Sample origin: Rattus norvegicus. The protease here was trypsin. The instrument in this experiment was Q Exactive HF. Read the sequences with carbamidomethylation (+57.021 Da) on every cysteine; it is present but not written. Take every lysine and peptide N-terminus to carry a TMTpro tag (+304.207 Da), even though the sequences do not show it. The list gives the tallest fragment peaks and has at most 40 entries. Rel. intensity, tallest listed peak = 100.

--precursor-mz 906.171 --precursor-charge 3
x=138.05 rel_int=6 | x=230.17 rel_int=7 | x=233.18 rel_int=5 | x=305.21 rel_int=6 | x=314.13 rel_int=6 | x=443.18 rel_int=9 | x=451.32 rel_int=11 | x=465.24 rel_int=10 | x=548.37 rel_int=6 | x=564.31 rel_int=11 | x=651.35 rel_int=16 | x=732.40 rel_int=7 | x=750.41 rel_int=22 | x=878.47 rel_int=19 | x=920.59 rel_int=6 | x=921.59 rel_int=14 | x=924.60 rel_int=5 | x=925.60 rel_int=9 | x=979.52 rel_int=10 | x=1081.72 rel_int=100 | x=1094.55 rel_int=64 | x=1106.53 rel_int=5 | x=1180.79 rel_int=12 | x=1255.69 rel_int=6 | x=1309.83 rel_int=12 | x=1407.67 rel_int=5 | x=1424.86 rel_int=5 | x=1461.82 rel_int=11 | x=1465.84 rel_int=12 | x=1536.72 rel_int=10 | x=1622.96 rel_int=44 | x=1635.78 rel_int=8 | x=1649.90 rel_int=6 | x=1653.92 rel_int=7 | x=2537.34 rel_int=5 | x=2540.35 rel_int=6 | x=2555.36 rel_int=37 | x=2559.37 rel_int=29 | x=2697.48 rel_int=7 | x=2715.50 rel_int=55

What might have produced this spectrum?
CVSVQTDPTDEVPTKK, almost certain

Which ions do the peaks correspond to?
1081.72 y4 | 1094.55 b7 | 1622.96 y9 | 750.41 b4 | 878.47 b5 | 651.35 b3 | 1309.83 y6 | 1180.79 y5 | 451.32 y1 | 564.31 b2 | 465.24 b1 | 1536.72 b11 | 979.52 b6 | 443.18 internal-PTDE | 1635.78 b12 | 732.40 b4-H2O | 314.13 internal-TDP | 305.21 tag ion | 1407.67 b10 | 1424.86 y7

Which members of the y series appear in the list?
y1, y4, y5, y6, y7 and y9.

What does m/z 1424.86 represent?
m/z 1424.86 is labelled y7, which refers to the last 7 residues (DEVPTKK), charge 1+.

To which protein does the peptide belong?
Protein SON (Son, F1MAQ7), residues 92 to 107 (shared; other genes: 1).